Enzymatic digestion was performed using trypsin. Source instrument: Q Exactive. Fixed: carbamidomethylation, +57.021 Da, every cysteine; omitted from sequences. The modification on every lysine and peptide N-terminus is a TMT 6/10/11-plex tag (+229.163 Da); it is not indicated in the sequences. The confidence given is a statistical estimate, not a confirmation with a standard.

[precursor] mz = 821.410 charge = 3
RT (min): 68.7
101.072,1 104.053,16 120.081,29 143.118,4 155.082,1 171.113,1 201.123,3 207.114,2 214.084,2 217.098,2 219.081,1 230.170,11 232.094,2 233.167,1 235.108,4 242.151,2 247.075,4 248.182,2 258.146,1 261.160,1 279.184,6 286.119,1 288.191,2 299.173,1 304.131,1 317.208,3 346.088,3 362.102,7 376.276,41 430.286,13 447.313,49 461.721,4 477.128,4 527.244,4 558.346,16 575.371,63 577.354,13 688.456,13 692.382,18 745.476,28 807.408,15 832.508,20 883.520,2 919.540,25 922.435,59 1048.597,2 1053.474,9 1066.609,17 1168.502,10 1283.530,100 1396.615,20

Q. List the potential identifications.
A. SIFDDDMDDIFSSGIQAK
Chance of being right: 99%

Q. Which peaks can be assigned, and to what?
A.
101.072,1[imm(Q)] 104.053,16[imm(M)] 120.081,29[imm(F)] 143.118,4[internal GI-CO] 155.082,1[unknown] 171.113,1[internal GI] 201.123,3[unknown] 207.114,2[internal FS-CO] 214.084,2[internal SSG-H2O] 217.098,2[internal FS-H2O] 219.081,1[internal DM-CO] 230.170,11[cleaved tag] 232.094,2[internal SSG] 233.167,1[internal IF-CO] 235.108,4[internal FS] 242.151,2[internal IQ] 247.075,4[internal DM] 248.182,2[unknown] 258.146,1[internal SGI] 261.160,1[internal IF] 279.184,6[unknown] 286.119,1[unknown] 288.191,2[y3^2+] 299.173,1[internal GIQ] 304.131,1[unknown] 317.208,3[unknown] 346.088,3[internal DDD] 362.102,7[internal DDM] 376.276,41[y1] 430.286,13[b2] 447.313,49[y2] 461.721,4[unknown] 477.128,4[internal DDDM] 527.244,4[unknown] 558.346,16[y3-NH3] 575.371,63[y3] 577.354,13[b3] 688.456,13[y4] 692.382,18[b4] 745.476,28[y5] 807.408,15[b5] 832.508,20[y6] 883.520,2[unknown] 919.540,25[y7] 922.435,59[b6] 1048.597,2[y8-H2O] 1053.474,9[b7] 1066.609,17[y8] 1168.502,10[b8] 1283.530,100[b9] 1396.615,20[b10]

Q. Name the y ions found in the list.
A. y1, y2, y3, y4, y5, y6, y7 and y8.

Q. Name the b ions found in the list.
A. b2, b3, b4, b5, b6, b7, b8, b9 and b10.

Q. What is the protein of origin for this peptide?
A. WASH complex subunit 2A (WASHC2A, Q641Q2), residues 1289 to 1306.

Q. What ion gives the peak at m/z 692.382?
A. The annotation at m/z 692.382 is b4, which stands for the first 4 residues (SIFD), charge 1+.